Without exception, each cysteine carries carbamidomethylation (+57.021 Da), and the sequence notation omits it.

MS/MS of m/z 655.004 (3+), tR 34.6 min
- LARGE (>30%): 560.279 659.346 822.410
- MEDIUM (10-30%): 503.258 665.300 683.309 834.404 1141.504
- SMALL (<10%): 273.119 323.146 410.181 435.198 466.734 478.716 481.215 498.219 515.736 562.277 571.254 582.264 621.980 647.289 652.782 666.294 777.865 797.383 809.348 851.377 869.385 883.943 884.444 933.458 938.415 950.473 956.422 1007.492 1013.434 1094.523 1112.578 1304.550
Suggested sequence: VPVLTLGTGTFGGQGDFFK with a sodium ion in place of a proton (+21.982 Da) (unlocalised)
Conf.: low, 40%
Close rivals: none in contention
Ion assignments: 621.980: y18+++, 777.865: y15++, 834.404: y16++, 883.943: y17++, 884.444: y17++ isotope

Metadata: Species of origin: Myxococcus xanthus. Experimental condition: material: cells; treatment: biotin 100 µM and cephalexin 35 µg/ml; time: 4 h; medium: 1% CTT liquid medium; extract: streptavidin enrichment of biotinylated proteins, on-bead tryptic digest. Digest: trypsin. Fragment spectra were generated by HCD and measured on Orbitrap Exploris 480.